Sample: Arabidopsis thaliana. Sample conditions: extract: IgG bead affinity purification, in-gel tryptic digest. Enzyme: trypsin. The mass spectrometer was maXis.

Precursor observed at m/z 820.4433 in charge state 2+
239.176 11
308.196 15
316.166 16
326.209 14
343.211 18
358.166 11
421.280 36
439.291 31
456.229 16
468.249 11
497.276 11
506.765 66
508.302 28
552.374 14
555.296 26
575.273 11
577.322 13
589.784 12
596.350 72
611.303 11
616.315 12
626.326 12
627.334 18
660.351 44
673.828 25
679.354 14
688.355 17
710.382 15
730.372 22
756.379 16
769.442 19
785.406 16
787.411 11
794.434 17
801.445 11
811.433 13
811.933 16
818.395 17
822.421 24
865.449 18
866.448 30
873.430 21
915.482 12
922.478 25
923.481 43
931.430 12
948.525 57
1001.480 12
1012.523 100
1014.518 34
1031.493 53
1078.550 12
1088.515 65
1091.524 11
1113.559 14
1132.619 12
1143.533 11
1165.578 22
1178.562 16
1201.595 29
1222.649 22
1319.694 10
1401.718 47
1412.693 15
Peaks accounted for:
508.302: y4
785.406: y6
1001.480: y8
1088.515: y9
1201.595: y10
1401.718: y12
239.176: b2
326.209: b3
439.291: b4
552.374: b5
308.196: b3-18
421.280: b4-18
811.433: precursor-18(2+)
811.933: precursor-17(2+)
Leading candidate: (+26)-IVSLLSESYNPHVR
Probability correct: 0.85
Modified residues: an acetaldehyde adduct on the N-terminus | Precursor mass error: -0.6 ppm | Intensity explained: 23% | Bonds covered: 7 of 13 | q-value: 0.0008 | Stretches of unproven order: I1-V2, E7-S8, Y9-N10, P11-R14